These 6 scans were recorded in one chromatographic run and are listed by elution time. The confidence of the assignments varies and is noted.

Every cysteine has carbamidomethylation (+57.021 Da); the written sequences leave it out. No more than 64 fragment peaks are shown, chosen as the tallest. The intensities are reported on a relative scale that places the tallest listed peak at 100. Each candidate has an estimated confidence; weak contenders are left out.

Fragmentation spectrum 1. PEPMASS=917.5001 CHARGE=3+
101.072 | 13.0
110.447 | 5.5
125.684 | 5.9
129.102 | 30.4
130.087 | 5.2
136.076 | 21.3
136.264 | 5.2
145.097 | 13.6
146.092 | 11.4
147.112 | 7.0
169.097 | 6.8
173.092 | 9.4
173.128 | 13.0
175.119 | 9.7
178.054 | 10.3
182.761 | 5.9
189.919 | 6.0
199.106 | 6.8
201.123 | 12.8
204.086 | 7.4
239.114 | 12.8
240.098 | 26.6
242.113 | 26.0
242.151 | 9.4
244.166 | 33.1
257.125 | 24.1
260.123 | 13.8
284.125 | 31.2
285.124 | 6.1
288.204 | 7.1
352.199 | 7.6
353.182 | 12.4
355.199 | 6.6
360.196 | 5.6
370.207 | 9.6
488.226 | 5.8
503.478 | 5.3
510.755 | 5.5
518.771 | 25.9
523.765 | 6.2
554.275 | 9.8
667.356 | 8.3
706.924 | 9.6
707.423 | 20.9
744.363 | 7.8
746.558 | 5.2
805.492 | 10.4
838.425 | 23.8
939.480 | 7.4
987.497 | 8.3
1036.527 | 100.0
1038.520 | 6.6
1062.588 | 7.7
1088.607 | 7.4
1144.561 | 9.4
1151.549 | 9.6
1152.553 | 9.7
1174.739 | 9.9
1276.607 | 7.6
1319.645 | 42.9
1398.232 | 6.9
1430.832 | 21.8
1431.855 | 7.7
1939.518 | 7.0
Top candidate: QQLQKPRPIILDPADPTGNLGHNAR picked at isotope +1, probability 90%
Backbone bonds with an ion: 12 of 24; Protein's organism: Homo sapiens; Residues whose order the peaks leave open: Q4-K5, P6-D12, P13-A14, G18-N19, G21-H22, N23-A24
Peak identities:
101.072 → a1
169.097 → internal PA
175.119 → y1
199.106 → internal PT
239.114 → b2-H2O
240.098 → b2-NH3
242.151 → internal QL
257.125 → b2
284.125 → internal DPA
352.199 → b3-H2O
353.182 → b3-NH3
360.196 → y3
370.207 → b3
518.771 → y10++
554.275 → y5
667.356 → y6
706.924 → b12-H2O++
707.423 → b12-NH3++
838.425 → y8
939.480 → y9
1036.527 → y10
1062.588 → y20++
1151.549 → y11
1152.553 → y11 iso1
1319.645 → y13
1430.832 → b12

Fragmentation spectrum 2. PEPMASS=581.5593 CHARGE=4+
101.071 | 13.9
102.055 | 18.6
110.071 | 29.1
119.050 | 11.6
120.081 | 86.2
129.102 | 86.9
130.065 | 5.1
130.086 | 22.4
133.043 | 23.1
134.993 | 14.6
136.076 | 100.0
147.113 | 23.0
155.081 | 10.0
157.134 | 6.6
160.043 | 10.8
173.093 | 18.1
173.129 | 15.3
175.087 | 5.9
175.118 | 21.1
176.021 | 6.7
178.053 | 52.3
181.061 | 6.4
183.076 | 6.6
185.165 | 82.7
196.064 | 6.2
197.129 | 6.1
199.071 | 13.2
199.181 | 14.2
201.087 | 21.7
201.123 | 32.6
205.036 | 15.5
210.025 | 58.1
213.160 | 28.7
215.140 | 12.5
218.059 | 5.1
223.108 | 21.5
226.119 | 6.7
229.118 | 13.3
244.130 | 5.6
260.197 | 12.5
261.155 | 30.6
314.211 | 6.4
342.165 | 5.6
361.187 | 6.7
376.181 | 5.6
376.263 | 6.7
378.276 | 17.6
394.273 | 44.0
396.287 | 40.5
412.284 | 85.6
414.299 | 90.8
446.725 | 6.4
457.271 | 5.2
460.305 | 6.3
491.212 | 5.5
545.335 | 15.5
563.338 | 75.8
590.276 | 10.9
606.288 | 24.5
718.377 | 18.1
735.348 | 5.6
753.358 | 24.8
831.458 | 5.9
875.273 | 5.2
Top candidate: LVEALCAEHQINLIKVDDNK picked at isotope +1, probability 90%
Backbone bonds with an ion: 8 of 19; Protein's organism: Homo sapiens; Residues whose order the peaks leave open: L1-V2, E3-L13
Peak identities:
101.071 → immonium Q
102.055 → immonium E
110.071 → immonium H
129.102 → y1-H2O
130.086 → y1-NH3
133.043 → immonium C(cam)
147.113 → y1
185.165 → a2
213.160 → b2
244.130 → y2-NH3
261.155 → y2
314.211 → a3
376.181 → y3
491.212 → y4
590.276 → y5
718.377 → y6
831.458 → y7

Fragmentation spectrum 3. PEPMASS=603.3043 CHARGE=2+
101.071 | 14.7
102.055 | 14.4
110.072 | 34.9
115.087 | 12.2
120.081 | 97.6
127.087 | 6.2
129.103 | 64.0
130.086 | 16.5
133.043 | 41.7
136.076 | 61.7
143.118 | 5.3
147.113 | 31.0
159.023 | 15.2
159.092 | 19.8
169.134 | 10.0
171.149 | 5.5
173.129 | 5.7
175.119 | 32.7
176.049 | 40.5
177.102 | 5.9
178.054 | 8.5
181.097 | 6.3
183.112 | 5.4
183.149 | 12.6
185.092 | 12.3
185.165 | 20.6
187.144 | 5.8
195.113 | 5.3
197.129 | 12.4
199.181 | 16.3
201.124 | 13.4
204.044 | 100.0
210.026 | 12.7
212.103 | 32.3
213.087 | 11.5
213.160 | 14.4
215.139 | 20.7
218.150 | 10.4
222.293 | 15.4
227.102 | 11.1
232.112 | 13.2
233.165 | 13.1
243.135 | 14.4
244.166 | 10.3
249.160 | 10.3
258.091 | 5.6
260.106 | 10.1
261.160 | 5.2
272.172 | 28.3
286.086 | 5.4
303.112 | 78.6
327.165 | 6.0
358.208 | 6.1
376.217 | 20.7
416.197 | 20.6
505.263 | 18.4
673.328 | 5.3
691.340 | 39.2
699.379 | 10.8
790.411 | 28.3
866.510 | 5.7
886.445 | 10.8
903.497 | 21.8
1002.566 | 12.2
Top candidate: (carb)-CVLVWEGTAK, probability 99%
Backbone bonds with an ion: 8 of 9; Protein's organism: Homo sapiens; Residues whose order the peaks leave open: G7-T8
Peak identities:
102.055 → immonium E
129.103 → y1-H2O
130.086 → y1-NH3
133.043 → immonium C(cam)
147.113 → y1
159.092 → immonium W
176.049 → a1
201.124 → y2-NH3
204.044 → b1
218.150 → y2
303.112 → b2
358.208 → y4-H2O
376.217 → y4
416.197 → b3
505.263 → y5
673.328 → y6-H2O
691.340 → y6
790.411 → y7
903.497 → y8
1002.566 → y9

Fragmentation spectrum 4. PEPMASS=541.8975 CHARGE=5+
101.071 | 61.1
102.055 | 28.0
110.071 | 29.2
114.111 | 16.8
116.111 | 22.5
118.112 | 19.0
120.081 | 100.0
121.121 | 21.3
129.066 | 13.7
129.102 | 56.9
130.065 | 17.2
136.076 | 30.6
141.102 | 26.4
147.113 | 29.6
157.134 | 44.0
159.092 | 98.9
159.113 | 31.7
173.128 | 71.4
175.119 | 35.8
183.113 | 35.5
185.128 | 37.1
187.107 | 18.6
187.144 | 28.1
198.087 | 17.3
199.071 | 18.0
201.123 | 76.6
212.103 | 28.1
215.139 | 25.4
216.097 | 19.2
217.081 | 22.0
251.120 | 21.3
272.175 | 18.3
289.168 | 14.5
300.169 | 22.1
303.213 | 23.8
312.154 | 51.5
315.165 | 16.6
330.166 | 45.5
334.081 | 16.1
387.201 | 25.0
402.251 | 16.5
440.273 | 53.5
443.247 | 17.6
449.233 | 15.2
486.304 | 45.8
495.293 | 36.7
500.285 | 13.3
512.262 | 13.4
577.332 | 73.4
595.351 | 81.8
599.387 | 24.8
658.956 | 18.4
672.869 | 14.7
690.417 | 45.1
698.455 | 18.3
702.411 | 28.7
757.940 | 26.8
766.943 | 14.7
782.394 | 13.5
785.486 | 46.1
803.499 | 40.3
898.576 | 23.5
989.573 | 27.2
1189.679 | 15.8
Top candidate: LSELSNSQQSVQTLSLWLIHHRK picked at isotope +1, probability 90%
Backbone bonds with an ion: 12 of 22; Residues whose order the peaks leave open: L1-S2, S5-Q12, T13-L14, S15-L16
Peak identities:
101.071 → immonium Q
102.055 → immonium E
110.071 → immonium H
129.102 → y1-H2O
147.113 → y1
159.092 → immonium W
159.113 → internal SV-CO
173.128 → a2
183.113 → b2-H2O
187.107 → internal SV
187.144 → internal TL-CO
198.087 → internal SQ-H2O
199.071 → internal SE-H2O
201.123 → b2
215.139 → internal TL
216.097 → internal SQ
217.081 → internal SE
272.175 → internal LW-CO
289.168 → y4++
300.169 → internal LW
303.213 → y2
312.154 → b3-H2O
315.165 → internal LSN
330.166 → b3
387.201 → internal SLW
402.251 → y6++
440.273 → y3
443.247 → b4
495.293 → y7++
500.285 → internal LSLW
577.332 → y4
595.351 → y9++
690.417 → y5
702.411 → y11++
757.940 → y12-NH3++
803.499 → y6
989.573 → y7
1189.679 → y9

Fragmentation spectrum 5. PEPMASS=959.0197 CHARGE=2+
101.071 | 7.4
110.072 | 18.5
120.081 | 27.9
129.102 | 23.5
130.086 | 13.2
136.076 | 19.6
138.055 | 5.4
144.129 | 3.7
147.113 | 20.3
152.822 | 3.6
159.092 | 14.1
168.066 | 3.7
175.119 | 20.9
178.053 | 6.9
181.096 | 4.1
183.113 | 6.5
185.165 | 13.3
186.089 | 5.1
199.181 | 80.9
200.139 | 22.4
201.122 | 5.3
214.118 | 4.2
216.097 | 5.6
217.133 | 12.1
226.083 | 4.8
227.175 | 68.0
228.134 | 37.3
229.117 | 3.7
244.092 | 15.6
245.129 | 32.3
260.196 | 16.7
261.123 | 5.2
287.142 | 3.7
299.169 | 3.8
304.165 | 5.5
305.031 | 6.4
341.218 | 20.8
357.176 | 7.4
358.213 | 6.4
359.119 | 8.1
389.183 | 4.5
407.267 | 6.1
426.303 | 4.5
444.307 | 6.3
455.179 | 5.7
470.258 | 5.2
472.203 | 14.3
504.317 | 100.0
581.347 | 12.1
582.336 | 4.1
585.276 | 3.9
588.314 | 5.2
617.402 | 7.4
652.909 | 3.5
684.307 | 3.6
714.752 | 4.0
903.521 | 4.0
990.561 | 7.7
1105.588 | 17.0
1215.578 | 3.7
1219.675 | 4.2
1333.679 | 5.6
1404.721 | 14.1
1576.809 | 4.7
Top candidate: LIINEDLDSGTQIPFIK picked at isotope +1, probability 75% / LIIN(deam)EDLDSGTQIPFIK, probability 15%
Protein's organism: Homo sapiens
Peak identities (first sequence):
101.071 → immonium Q
120.081 → immonium F
129.102 → y1-H2O
130.086 → y1-NH3
147.113 → y1
199.181 → a2
200.139 → internal IN-CO
201.122 → internal DL-CO
216.097 → internal NE-CO
217.133 → internal PF-CO
226.083 → internal NE-H2O
227.175 → b2
228.134 → internal IN
229.117 → internal DL
244.092 → internal NE
245.129 → internal PF
260.196 → y2
341.218 → internal IIN
357.176 → internal INE
358.213 → internal IPF
359.119 → internal NED
407.267 → y3
470.258 → internal IINE
472.203 → internal INED
504.317 → y4
617.402 → y5
903.521 → y8
990.561 → y9
1105.588 → y10

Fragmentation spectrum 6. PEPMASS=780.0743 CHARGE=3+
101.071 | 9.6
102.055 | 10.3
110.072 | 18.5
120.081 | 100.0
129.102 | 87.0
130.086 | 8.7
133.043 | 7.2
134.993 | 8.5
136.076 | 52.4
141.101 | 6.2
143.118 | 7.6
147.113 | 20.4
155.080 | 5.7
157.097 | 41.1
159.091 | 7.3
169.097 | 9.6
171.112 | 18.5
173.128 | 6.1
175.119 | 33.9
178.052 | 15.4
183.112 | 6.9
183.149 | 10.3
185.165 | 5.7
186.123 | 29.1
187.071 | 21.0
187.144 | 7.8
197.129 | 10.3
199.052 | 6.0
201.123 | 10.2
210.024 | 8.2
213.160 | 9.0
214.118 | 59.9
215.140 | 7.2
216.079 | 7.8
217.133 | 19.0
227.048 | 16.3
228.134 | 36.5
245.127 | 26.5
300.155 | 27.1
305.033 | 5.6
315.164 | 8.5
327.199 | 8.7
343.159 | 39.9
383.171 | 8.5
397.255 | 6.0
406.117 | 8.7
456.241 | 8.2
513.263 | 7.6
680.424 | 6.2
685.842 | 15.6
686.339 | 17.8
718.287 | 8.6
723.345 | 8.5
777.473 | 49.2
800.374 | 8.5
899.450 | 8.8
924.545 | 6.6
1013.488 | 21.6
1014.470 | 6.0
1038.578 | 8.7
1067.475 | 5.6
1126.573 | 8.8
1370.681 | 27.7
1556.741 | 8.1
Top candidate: (carb)-LGEINVIGEPFLNVNCEHIK, probability 90%
Backbone bonds with an ion: 13 of 19; Protein's organism: Homo sapiens; Residues whose order the peaks leave open: N5-I7, G8-E9, P10-F11, C16-E17, H18-I19
Peak identities:
102.055 → immonium E
110.072 → immonium H
120.081 → immonium F
129.102 → a1
130.086 → y1-NH3
133.043 → immonium C(cam)
143.118 → internal IG-CO
147.113 → y1
157.097 → b1
171.112 → internal IG
185.165 → internal VI-CO
186.123 → a2
187.071 → internal GE
213.160 → internal VI
214.118 → b2
217.133 → internal PF-CO
228.134 → internal IN
245.127 → internal PF
300.155 → internal GEI
315.164 → a3
343.159 → b3
397.255 → y3
456.241 → b4
685.842 → y11++
686.339 → y5
800.374 → y6
899.450 → y7
1013.488 → y8
1126.573 → y9
1370.681 → y11
1556.741 → y13

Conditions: Species sampled: Homo sapiens. Experimental condition: material: colon tissue; method: LC-MS/MS, Q Exactive HF. Digest: trypsin. Fragmentation technique: HCD.